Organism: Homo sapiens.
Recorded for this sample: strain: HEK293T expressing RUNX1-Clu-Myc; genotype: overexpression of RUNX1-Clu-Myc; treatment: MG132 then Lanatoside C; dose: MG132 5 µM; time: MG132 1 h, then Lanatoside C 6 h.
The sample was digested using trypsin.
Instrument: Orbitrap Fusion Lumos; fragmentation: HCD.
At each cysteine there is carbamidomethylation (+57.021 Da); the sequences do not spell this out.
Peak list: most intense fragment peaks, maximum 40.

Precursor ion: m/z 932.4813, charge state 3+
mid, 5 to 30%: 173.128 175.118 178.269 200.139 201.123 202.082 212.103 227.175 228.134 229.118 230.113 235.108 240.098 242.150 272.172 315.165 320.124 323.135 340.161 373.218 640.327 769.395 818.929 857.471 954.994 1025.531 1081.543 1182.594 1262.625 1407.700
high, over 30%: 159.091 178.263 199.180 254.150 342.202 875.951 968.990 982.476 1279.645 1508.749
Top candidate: LLDFGSLSNLQVTQPTVGM(diox)NFKTPR
Match probability: 85%
Elemental formula: C123H199N33O39S | Theoretical neutral mass: 2794.4324 Da | Precursor error: -3.7 ppm | Matched intensity: 60% | Cleavages seen: 12 of 24 | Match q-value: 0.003 | Source protein: Small ribosomal subunit protein eS17 (RPS17, P08708) | Residues whose order the peaks leave open: F4-L7, S8-V12, G18-K22
Assigned peaks: int(SL-CO) 173.128 | y1 175.118 | a2 199.180 | int(NL-CO) 200.139 | int(SL) 201.123 | int(SN) 202.082 | int(TQ-H2O) 212.103 | b2 227.175 | int(NL) 228.134 | int(LD) 229.118 | int(TQ) 230.113 | int(LQ) 242.150 | y2 272.172 | int(LSN) 315.165 | int(DFG) 320.124 | b3 342.202 | y3 373.218 | y11++ 640.327 | y8 982.476 | y18++ 1025.531 | y9 1081.543 | y10 1182.594 | y11 1279.645 | y12 1407.700 | y13 1508.749